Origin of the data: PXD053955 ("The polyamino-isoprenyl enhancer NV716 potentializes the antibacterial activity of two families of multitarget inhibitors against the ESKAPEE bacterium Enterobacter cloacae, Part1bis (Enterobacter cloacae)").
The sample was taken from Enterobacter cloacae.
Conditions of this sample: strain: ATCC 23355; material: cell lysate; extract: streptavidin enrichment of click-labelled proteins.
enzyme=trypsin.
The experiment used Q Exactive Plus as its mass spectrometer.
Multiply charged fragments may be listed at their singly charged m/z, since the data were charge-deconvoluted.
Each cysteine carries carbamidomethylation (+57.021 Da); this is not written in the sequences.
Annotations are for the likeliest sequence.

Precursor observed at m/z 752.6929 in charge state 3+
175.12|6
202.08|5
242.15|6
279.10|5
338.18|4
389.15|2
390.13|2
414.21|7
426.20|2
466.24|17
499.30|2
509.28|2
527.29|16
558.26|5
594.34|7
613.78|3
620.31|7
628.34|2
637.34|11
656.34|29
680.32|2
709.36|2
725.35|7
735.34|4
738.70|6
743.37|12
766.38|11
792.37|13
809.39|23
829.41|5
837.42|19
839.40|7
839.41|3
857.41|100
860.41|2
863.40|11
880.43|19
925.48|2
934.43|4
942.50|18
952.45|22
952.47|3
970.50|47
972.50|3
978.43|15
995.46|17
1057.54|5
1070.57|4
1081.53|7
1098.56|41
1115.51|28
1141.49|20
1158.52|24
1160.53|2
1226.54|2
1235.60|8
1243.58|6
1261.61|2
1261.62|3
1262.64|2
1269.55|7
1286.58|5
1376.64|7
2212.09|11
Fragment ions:
m/z 175.12: y(1)
m/z 202.08: int SN
m/z 242.15: int LQ
m/z 279.10: int YD
m/z 338.18: y(2)
m/z 414.21: b(3)
m/z 466.24: y(4)
m/z 499.30: a(4)
m/z 509.28: b(4)-H2O
m/z 527.29: b(4)
m/z 620.31: y(5)-NH3
m/z 628.34: a(5)
m/z 637.34: y(5)
m/z 656.34: b(5)
m/z 680.32: b(11)-NH3^2
m/z 725.35: b(6)-H2O
m/z 735.34: y(6)-NH3
m/z 743.37: b(6)
m/z 792.37: y(7)-NH3
m/z 809.39: y(7)
m/z 829.41: a(7)
m/z 839.40: b(7)-H2O
m/z 857.41: b(7)
m/z 863.40: y(8)-NH3
m/z 880.43: y(8)
m/z 942.50: a(8)
m/z 970.50: b(8)
m/z 978.43: y(9)-NH3
m/z 995.46: y(9)
m/z 1070.57: a(9)
m/z 1081.53: b(9)-NH3
m/z 1098.56: b(9)
m/z 1141.49: y(10)-NH3
m/z 1158.52: y(10)
m/z 1261.62: b(10)
m/z 1269.55: y(11)-NH3
m/z 1286.58: y(11)
m/z 1376.64: b(11)
Match: RQEIESNLQYDAGDK[+43.0058]GAYR
Confidence: probable
Mods: carbamylation on K15
Chemical formula: C94H146N30O35
Calculated mass: 2255.0567 Da
Share of listed intensity explained: 77%
Bonds covered: 14 of 18
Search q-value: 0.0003
Neutral mass: 2255.057 Da